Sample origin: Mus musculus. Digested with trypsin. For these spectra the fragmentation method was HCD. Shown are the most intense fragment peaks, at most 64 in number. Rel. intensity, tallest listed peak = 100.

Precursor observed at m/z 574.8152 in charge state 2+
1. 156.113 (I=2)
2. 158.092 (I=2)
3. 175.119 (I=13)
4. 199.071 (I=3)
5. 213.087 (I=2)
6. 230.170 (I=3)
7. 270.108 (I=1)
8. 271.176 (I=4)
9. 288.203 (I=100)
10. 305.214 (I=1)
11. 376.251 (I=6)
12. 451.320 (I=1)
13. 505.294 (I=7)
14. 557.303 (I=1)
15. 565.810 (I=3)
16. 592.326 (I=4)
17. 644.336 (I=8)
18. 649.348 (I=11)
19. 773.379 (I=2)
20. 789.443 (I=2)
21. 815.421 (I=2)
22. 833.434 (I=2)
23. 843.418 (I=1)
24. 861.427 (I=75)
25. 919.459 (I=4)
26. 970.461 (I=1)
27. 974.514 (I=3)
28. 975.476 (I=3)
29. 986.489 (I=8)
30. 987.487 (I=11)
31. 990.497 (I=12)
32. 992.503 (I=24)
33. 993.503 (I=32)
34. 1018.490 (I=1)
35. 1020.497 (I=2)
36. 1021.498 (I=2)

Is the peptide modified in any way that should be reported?
Yes, as follows: a TMTpro tag on the N-terminus.

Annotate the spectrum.
ion	m/z
y1 +R	175.119
y2 +L	288.203
y5 +GPD	557.303
y6 +S	644.336
y7 +E	773.379
b1 +[+304.2071]-A	376.251
b2 +E	505.294
b3 +S	592.326
b4 +G	649.348
b6 +PD	861.427
b7 +L	974.514
y1-NH3	158.092
y2-NH3	271.176
b6-H2O	843.418
a6	833.434
precursor-H2O^2	565.810
PD internal	213.087
GPD internal	270.108
tag ion	305.214

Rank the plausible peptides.
[+304.2071]-AESGPDLR
P(correct): 99%

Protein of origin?
Desmoplakin (Dsp, E9Q557), residues 20 to 27.

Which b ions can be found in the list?
b1, b2, b3, b4, b6 and b7.